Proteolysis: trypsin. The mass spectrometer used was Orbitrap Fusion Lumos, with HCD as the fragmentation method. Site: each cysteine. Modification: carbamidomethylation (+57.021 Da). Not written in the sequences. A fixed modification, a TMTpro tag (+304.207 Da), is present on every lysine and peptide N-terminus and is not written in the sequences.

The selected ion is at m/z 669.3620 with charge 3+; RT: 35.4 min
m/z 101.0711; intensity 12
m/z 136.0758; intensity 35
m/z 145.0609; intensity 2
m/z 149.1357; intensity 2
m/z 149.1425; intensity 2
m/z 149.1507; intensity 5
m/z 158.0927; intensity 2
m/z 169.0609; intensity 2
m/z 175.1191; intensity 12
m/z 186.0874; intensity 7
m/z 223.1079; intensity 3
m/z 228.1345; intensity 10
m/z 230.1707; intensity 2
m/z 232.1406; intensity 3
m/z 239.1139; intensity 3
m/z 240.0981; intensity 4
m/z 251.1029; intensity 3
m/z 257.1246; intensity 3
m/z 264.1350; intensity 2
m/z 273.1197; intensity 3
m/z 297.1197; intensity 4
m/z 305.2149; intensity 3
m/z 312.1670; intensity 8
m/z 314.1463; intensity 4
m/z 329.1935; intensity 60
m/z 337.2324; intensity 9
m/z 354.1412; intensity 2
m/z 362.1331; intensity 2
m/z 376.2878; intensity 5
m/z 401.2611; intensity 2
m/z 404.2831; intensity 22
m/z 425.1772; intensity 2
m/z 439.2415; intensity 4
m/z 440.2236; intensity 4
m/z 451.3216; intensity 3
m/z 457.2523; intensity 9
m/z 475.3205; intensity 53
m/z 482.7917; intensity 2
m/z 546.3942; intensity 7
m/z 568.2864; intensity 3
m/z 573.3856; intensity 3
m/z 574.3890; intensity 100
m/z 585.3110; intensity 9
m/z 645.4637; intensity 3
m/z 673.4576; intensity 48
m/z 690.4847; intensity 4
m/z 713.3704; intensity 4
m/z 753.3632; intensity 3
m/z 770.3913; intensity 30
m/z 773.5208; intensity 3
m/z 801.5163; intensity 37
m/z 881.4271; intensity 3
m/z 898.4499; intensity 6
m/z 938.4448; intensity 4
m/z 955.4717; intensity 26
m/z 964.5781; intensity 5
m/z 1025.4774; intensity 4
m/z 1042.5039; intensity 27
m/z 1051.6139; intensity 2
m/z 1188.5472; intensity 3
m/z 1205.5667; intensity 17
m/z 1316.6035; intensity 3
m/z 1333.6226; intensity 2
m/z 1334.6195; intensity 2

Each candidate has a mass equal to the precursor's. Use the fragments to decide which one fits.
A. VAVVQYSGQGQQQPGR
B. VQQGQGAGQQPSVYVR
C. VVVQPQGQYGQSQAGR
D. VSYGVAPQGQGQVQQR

A
For the b and y ions, the match counts are 19 for A, 2 for B, 3 for C and 2 for D.

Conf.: 99%
What each peak is: y1 at 175.1191; y2 at 232.1406; y3 at 329.1935; y4 at 457.2523; y5 at 585.3110; y6 at 713.3704; y7 at 770.3913; y8 at 898.4499; y9 at 955.4717; y10 at 1042.5039; y11 at 1205.5667; y12 at 1333.6226; b1 at 404.2831; b2 at 475.3205; b3 at 574.3890; b4 at 673.4576; b5 at 801.5163; b6 at 964.5781; b7 at 1051.6139; y1-NH3 at 158.0927; y3-NH3 at 312.1670; y4-H2O at 439.2415; y4-NH3 at 440.2236; y5-NH3 at 568.2864; y7-NH3 at 753.3632; y8-NH3 at 881.4271; y9-NH3 at 938.4448; y10-NH3 at 1025.4774; y11-NH3 at 1188.5472; y12-NH3 at 1316.6035; a1 at 376.2878; a3 at 546.3942; a4 at 645.4637; a5 at 773.5208; internal SG at 145.0609; internal GQ at 186.0874; internal YS-CO at 223.1079; internal VQ at 228.1345; internal YS at 251.1029; internal QQ at 257.1246; internal SGQ at 273.1197; internal QGQ at 314.1463; immonium Q at 101.0711; immonium Y at 136.0758; intact tag at 305.2149; y12 iso1 at 1334.6195